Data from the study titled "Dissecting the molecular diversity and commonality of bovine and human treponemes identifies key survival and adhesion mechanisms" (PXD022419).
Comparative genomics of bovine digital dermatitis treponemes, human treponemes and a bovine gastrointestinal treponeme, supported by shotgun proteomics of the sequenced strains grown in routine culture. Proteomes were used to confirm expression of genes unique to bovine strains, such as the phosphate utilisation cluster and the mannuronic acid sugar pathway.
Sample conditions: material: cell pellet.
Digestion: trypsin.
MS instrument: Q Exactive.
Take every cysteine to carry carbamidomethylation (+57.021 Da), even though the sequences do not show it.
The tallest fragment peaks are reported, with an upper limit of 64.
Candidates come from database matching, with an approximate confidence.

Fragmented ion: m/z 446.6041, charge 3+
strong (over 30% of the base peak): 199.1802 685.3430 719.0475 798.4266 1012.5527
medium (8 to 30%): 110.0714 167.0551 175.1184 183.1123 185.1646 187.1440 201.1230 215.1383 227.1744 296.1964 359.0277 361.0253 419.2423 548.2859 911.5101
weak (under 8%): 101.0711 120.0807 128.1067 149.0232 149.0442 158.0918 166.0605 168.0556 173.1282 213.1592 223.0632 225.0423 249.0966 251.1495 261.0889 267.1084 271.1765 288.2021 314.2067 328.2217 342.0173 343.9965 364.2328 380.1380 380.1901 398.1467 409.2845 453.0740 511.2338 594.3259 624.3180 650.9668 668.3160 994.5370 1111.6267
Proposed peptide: ILVTLLHEMIR 0.99
Modifications: none
Chemical formula: C61H108N16O15S
Precursor error: +0.3 ppm
Explained intensity: 75%
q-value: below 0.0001
Protein: Acetyl-CoA C-acetyltransferase (HMPREF9195_01621, A0AA87TEM2)
Residues: 368-378
Peak annotations:
mz,ion
685.3430,y5
798.4266,y6
199.1802,a2
1012.5527,y8
548.2859,y4
911.5101,y7
110.0714,immonium H
187.1440,int TL-CO
185.1646,int LV-CO
175.1184,y1
296.1964,int LVT-H2O
419.2423,y3
227.1744,b2
201.1230,int VT
215.1383,int TL
183.1123,int VT-H2O
213.1592,int LV
173.1282,int VT-CO
251.1495,int LH
267.1084,int HE
314.2067,int LVT
511.2338,int LHEM
668.3160,y5-NH3
1111.6267,y9
380.1901,int LHE
158.0918,y1-NH3
398.1467,int HEM
271.1765,y2-NH3
380.1380,int HEM-H2O
288.2021,y2
261.0889,int EM
249.0966,int HE-H2O
364.2328,int LLH
328.2217,int TLL